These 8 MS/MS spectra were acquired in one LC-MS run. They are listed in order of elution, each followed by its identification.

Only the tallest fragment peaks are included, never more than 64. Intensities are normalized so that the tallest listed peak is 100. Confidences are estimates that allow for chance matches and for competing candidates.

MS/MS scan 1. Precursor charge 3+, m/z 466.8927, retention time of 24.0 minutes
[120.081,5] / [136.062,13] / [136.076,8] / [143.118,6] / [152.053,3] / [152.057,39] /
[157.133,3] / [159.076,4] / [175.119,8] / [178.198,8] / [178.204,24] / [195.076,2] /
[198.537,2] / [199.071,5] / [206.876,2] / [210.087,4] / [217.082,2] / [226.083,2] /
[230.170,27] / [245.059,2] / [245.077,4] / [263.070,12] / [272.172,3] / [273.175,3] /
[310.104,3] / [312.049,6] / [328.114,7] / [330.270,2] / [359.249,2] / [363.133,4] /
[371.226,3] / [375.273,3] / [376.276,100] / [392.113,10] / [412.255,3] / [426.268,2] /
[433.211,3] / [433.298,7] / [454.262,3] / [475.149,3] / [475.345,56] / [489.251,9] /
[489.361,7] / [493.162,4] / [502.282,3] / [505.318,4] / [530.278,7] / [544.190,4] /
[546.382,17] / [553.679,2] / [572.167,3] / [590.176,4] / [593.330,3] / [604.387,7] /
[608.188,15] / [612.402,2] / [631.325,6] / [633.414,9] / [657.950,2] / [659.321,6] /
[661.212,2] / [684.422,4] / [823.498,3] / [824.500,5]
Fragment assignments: 376.276 is y1 | 475.345 is y2 | 546.382 is y3 | 633.414 is y4 | 263.070 is b2 | 392.113 is b3 | 493.162 is b4 | 608.188 is b5 | 359.249 is y1-NH3 | 199.071 is b2-CH4SO | 245.059 is b2-H2O | 328.114 is b3-CH4SO | 475.149 is b4-H2O | 544.190 is b5-CH4SO | 590.176 is b5-H2O | 661.212 is b6-H2O | 159.076 is int(AS) | 217.082 is int(TD) | 245.077 is int(DE) | 230.170 is whole tag
Proposed peptides:
  M[Oxidation]DETDASSAVK[TMT6plex] | 0.99
Bonds covered: 8 of 10

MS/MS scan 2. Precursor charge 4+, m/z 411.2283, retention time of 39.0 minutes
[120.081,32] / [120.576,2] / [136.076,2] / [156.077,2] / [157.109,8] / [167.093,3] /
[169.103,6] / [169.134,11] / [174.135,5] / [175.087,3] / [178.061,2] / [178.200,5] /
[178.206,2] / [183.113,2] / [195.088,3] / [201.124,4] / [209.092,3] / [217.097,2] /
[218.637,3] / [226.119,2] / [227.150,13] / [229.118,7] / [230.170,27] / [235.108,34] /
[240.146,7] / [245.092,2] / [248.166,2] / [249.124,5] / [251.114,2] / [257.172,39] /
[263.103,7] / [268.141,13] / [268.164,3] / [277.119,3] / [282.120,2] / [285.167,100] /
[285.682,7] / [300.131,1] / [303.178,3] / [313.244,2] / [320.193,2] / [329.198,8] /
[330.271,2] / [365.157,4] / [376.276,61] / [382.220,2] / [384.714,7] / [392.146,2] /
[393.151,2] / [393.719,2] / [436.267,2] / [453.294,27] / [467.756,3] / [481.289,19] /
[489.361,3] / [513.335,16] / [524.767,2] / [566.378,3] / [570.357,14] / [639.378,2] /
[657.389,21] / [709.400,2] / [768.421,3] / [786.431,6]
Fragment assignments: 376.276 is y1 | 513.335 is y2 | 257.172 is y2++ | 570.357 is y3 | 285.682 is y3++ | 657.389 is y4 | 329.198 is y4++ | 786.431 is y5 | 393.719 is y5++ | 524.767 is y7++ | 285.167 is b2 | 382.220 is b3 | 481.289 is b4 | 709.400 is b6 | 639.378 is y4-H2O | 320.193 is y4-H2O++ | 768.421 is y5-H2O | 384.714 is y5-H2O++ | 268.141 is b2-NH3 | 453.294 is a4 | 167.093 is int(GH-CO) | 195.088 is int(GH) | 201.124 is int(LD-CO) | 226.119 is int(QP) | 229.118 is int(LD) | 235.108 is int(DF-CO) | 249.124 is int(FE-CO) | 263.103 is int(DF) | 277.119 is int(FE) | 282.120 is int(SGH) | 392.146 is int(DFE) | 120.081 is immonium F | 230.170 is whole tag
Proposed peptides:
  RQPVLDFESGHK[TMT6plex] | 0.99
Bonds covered: 10 of 11

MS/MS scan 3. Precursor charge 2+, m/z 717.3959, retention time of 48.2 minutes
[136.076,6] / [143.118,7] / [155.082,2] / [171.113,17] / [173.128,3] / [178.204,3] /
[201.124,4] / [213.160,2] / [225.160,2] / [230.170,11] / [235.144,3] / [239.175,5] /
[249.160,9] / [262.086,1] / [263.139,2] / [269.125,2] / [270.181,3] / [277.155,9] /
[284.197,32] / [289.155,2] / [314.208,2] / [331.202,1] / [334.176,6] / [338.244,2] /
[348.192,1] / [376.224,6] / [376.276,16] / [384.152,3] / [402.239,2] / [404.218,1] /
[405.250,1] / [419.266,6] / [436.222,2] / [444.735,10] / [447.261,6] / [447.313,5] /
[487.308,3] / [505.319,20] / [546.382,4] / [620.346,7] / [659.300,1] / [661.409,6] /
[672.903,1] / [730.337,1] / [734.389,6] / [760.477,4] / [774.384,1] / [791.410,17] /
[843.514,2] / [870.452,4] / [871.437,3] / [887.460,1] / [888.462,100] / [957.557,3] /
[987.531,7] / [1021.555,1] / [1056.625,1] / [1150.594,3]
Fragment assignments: 376.276 is y1 | 505.319 is y2 | 620.346 is y3 | 734.389 is y4 | 791.410 is y5 | 888.462 is y6 | 444.735 is y6++ | 987.531 is y7 | 1150.594 is y8 | 171.113 is b2 | 284.197 is b3 | 447.261 is b4 | 487.308 is y2-H2O | 774.384 is y5-NH3 | 870.452 is y6-H2O | 871.437 is y6-NH3 | 436.222 is y6-NH3++ | 143.118 is a2 | 419.266 is a4 | 155.082 is int(PG) | 213.160 is int(VL) | 235.144 is int(YV-CO) | 249.160 is int(LY-CO) | 263.139 is int(YV) | 269.125 is int(PGN) | 277.155 is int(LY) | 376.224 is int(VLY) | 384.152 is int(PGND) | 136.076 is immonium Y | 230.170 is whole tag
Proposed peptides:
  AVLYVPGNDEK[TMT6plex] | 0.99
Bonds covered: 9 of 10

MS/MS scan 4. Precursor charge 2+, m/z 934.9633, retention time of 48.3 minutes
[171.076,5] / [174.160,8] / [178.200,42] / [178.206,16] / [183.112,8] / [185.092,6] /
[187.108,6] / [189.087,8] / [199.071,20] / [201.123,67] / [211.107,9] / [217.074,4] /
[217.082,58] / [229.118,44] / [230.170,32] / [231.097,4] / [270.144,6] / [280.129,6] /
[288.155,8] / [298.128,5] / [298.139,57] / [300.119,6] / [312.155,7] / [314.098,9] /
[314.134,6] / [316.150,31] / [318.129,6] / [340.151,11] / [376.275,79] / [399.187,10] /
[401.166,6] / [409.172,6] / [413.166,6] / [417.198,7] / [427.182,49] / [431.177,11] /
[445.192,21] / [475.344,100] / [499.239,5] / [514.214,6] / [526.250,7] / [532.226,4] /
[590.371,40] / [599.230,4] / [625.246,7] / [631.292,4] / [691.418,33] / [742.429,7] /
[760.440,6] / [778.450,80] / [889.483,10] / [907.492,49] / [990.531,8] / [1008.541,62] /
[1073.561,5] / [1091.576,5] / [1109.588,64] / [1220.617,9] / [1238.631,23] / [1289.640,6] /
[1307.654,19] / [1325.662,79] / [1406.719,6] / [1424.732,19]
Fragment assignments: 376.275 is y1 | 475.344 is y2 | 590.371 is y3 | 691.418 is y4 | 778.450 is y5 | 907.492 is y6 | 1008.541 is y7 | 1109.588 is y8 | 1238.631 is y9 | 1325.662 is y10 | 1424.732 is y11 | 229.118 is b2 | 316.150 is b3 | 445.192 is b4 | 631.292 is b6 | 760.440 is y5-H2O | 889.483 is y6-H2O | 990.531 is y7-H2O | 1091.576 is y8-H2O | 1220.617 is y9-H2O | 1307.654 is y10-H2O | 1406.719 is y11-H2O | 211.107 is b2-H2O | 298.139 is b3-H2O | 427.182 is b4-H2O | 526.250 is b5-H2O | 201.123 is a2 | 288.155 is a3 | 417.198 is a4 | 171.076 is int(ST-H2O) | 187.108 is int(VS) | 189.087 is int(ST) | 199.071 is int(SE-H2O) | 217.082 is int(SE) | 231.097 is int(ET) | 300.119 is int(SET-H2O) | 318.129 is int(SET) | 230.170 is whole tag
Proposed peptides:
  DLSEVSETTESTDVK[TMT6plex] | 0.99
Bonds covered: 13 of 14

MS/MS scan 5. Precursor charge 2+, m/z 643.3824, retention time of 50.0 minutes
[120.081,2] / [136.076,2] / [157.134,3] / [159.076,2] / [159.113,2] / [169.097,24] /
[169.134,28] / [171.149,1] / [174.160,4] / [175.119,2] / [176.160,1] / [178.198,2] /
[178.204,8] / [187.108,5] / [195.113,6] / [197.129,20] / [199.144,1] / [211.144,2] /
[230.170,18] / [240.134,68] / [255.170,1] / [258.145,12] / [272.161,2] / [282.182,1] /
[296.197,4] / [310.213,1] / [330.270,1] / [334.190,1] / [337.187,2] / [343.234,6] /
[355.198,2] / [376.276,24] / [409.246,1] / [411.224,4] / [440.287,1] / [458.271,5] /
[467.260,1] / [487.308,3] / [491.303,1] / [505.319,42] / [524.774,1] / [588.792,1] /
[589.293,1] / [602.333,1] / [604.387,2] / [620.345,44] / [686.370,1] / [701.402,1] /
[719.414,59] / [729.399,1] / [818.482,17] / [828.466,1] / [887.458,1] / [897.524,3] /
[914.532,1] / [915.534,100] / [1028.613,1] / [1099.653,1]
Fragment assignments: 376.276 is y1 | 505.319 is y2 | 620.345 is y3 | 719.414 is y4 | 818.482 is y5 | 915.534 is y6 | 458.271 is y6++ | 1028.613 is y7 | 1099.653 is y8 | 187.108 is b2 | 258.145 is b3 | 487.308 is y2-H2O | 602.333 is y3-H2O | 701.402 is y4-H2O | 897.524 is y6-H2O | 169.097 is b2-H2O | 240.134 is b3-H2O | 159.113 is a2 | 159.076 is int(SA) | 169.134 is int(PV-CO) | 171.149 is int(VV-CO) | 197.129 is int(PV) | 199.144 is int(VV) | 211.144 is int(LP) | 272.161 is int(SAL) | 282.182 is int(ALP) | 296.197 is int(PVV) | 310.213 is int(LPV) | 411.224 is int(PVVD) | 230.170 is whole tag
Proposed peptides:
  VSALPVVDEK[TMT6plex] | 0.99
Bonds covered: 8 of 9

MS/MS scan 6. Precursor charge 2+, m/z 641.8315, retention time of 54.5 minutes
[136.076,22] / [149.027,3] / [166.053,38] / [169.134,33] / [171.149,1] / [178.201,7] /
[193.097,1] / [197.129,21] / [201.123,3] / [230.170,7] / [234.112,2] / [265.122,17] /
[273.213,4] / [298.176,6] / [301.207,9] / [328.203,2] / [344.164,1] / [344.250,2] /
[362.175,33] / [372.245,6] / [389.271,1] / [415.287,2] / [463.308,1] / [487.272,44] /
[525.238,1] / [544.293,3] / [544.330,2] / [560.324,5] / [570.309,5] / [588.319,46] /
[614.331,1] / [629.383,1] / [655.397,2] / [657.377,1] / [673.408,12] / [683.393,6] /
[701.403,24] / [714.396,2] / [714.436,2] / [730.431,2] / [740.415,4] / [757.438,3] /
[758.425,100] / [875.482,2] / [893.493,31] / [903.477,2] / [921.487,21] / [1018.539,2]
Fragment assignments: 166.053 is y1 | 265.122 is y2 | 362.175 is y3 | 525.238 is y4 | 301.207 is b1 | 372.245 is b2 | 487.272 is b3 | 588.319 is b4 | 701.403 is b5 | 758.425 is b6 | 921.487 is b7 | 1018.539 is b8 | 201.123 is y2-CH4SO | 298.176 is y3-CH4SO | 344.164 is y3-H2O | 570.309 is b4-H2O | 683.393 is b5-H2O | 740.415 is b6-H2O | 903.477 is b7-H2O | 273.213 is a1 | 344.250 is a2 | 560.324 is a4 | 673.408 is a5 | 730.431 is a6 | 893.493 is a7 | 169.134 is int(PV-CO) | 197.129 is int(PV) | 136.076 is immonium Y | 230.170 is whole tag
Proposed peptides:
  [TMT6plex]-AADTIGYPVM[Oxidation] | 0.99
Bonds covered: 9 of 9; Termini: one end was not made by the enzyme

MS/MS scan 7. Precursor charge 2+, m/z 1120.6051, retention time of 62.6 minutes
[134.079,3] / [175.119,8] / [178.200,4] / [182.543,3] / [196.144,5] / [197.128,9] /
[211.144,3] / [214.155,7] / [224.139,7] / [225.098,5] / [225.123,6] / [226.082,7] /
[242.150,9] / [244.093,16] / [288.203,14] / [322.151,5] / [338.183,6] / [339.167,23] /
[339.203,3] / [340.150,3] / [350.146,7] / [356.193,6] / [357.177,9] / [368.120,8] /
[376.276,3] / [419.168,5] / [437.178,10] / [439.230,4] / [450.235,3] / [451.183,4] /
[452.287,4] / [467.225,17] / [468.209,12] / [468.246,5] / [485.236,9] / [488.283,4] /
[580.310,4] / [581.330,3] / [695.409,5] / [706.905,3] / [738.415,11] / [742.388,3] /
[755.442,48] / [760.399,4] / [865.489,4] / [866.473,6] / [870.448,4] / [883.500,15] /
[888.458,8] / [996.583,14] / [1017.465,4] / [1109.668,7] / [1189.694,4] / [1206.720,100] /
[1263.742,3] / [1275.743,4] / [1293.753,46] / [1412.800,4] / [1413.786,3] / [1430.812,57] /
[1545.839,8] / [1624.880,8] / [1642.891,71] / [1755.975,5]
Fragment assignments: 175.119 is y1 | 288.203 is y2 | 488.283 is y4 | 755.442 is y7 | 883.500 is y8 | 996.583 is y9 | 1109.668 is y10 | 1206.720 is y11 | 1293.753 is y12 | 1430.812 is y13 | 1545.839 is y14 | 1642.891 is y15 | 1755.975 is y16 | 242.150 is b2 | 356.193 is b3 | 485.236 is b4 | 738.415 is y7-NH3 | 865.489 is y8-H2O | 866.473 is y8-NH3 | 1189.694 is y11-NH3 | 1275.743 is y12-H2O | 1412.800 is y13-H2O | 1413.786 is y13-NH3 | 706.905 is y13-H2O++ | 1624.880 is y15-H2O | 224.139 is b2-H2O | 225.123 is b2-NH3 | 338.183 is b3-H2O | 339.167 is b3-NH3 | 467.225 is b4-H2O | 468.209 is b4-NH3 | 580.310 is b5-H2O | 1017.465 is b9-NH3 | 214.155 is a2 | 211.144 is int(LP) | 225.098 is int(HS) | 226.082 is int(NE-H2O) | 244.093 is int(NE) | 322.151 is int(HSP) | 339.203 is int(LQP) | 350.146 is int(PDH) | 357.177 is int(LNE) | 437.178 is int(PDHS) | 452.287 is int(PLLQ) | 468.246 is int(PGLAE) | 581.330 is int(PGLAEL)
Proposed peptides:
  QLNELPDHSPLLQPGLAELR | 0.99
Bonds covered: 15 of 19

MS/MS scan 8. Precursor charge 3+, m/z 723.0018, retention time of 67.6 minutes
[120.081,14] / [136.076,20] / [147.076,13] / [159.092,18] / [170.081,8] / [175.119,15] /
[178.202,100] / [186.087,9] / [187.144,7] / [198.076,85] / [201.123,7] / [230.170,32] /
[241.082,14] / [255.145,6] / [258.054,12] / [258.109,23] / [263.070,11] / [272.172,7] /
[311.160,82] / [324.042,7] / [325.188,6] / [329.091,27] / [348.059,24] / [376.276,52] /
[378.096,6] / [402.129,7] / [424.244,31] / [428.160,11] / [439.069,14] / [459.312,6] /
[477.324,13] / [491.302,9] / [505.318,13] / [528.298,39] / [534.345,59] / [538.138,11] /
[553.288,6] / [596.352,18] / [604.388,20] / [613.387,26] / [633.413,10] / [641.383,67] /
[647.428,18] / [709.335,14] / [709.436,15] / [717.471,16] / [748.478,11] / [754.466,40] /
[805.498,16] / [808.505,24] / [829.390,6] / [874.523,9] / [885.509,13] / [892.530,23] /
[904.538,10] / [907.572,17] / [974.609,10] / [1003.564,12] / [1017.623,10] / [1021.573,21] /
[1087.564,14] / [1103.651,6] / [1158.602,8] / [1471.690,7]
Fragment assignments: 147.076 is y1 | 528.298 is b3 | 641.383 is b4 | 754.466 is b5 | 885.509 is b6 | 1087.564 is b8 | 1158.602 is b9 | 258.109 is y2-H2O | 1471.690 is b12-CH4SO | 613.387 is a4 | 159.092 is immonium W | 230.170 is whole tag
Proposed peptides:
  [TMT6plex]-SPNIIMSDADM[Oxidation]DWAVEQ | 0.85
Bonds covered: 7 of 16; Termini: one end was not made by the enzyme

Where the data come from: Origin (species): Mus musculus. The sample: run type: fraction series; material: liver; genotype: Hlcs floxed; time: 24 h fasted; tmt mix: eGFP-injected control and iCre-injected Hlcs liver knockout; fraction: 19. Proteins were subjected to digestion with trypsin. Instrument = Orbitrap Fusion Lumos; fragmentation = HCD.